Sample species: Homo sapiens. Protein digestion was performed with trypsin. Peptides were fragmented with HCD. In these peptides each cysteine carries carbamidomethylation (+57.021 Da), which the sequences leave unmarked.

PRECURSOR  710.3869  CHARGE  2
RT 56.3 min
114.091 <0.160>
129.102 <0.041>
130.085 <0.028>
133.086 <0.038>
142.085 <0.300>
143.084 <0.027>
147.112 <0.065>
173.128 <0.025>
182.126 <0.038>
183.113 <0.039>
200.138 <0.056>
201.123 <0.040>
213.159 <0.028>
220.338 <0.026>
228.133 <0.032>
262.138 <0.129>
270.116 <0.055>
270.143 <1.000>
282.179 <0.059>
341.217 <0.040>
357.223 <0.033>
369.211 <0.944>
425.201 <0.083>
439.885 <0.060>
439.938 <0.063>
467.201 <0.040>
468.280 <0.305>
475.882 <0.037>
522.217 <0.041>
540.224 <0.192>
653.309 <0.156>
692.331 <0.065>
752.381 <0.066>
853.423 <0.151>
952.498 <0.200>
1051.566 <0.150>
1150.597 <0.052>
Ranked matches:
- (ac)-VQVVVTVLDYDK - secure
Matched intensity: 88%; Precursor neutral mass: 1418.759 Da; Order not shown by the fragments: none
Peak identities:
* 147.112 = y1 +K
* 262.138 = y2 +D
* 425.201 = y3 +Y
* 540.224 = y4 +D
* 653.309 = y5 +L
* 752.381 = y6 +V
* 853.423 = y7 +T
* 952.498 = y8 +V
* 1051.566 = y9 +V
* 142.085 = b1 +(ac)-V
* 270.143 = b2 +Q
* 369.211 = b3 +V
* 468.280 = b4 +V
* 129.102 = y1-H2O
* 130.085 = y1-NH3
* 522.217 = y4-H2O
* 114.091 = a1
* 341.217 = a3
* 173.128 = internal VT-CO
* 183.113 = internal VT-H2O
* 200.138 = internal QV-CO
* 201.123 = internal VT
* 213.159 = internal VL
* 228.133 = internal QV